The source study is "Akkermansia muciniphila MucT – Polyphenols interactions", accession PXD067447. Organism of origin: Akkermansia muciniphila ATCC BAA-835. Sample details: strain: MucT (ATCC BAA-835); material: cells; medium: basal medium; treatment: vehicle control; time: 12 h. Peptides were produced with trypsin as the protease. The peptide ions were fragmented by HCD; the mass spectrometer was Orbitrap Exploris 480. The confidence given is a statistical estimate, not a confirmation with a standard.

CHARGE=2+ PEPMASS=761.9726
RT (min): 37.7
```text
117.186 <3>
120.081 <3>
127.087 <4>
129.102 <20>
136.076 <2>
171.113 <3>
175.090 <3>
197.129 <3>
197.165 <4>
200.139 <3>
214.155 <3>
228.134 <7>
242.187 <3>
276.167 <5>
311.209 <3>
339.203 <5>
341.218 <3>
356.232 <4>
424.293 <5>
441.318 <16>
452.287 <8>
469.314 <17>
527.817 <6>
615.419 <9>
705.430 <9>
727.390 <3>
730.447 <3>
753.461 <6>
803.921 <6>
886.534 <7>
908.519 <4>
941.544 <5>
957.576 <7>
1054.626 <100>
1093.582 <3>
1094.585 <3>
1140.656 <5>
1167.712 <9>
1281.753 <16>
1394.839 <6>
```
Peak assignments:
| m/z | ion |
|---|---|
| 1054.626 | y10 |
| 469.314 | b4 |
| 1281.753 | y12 |
| 441.318 | a4 |
| 1167.712 | y11 |
| 615.419 | y5 |
| 452.287 | b4-NH3 |
| 228.134 | internal LN |
| 886.534 | y8 |
| 957.576 | y9 |
| 1394.839 | y13 |
| 527.817 | y10(2+) |
| 753.461 | p-NH3(2+) |
| 339.203 | b3-NH3 |
| 356.232 | b3 |
| 908.519 | b9 |
| 730.447 | y6 |
| 200.139 | internal LN-CO |
| 341.218 | internal LNL |
| 242.187 | b2 |
Match: KLNLPAGVDITIRI 0.99
Modifications: none
Calculated mass: 1521.9243 Da
Mass error: +4.2 ppm
Cleavages seen: 8 of 13
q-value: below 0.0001
Source protein: Small ribosomal subunit protein uS10 (rpsJ, B2UMU1)
Position in protein: 89-102
Observed mass: 1521.931 Da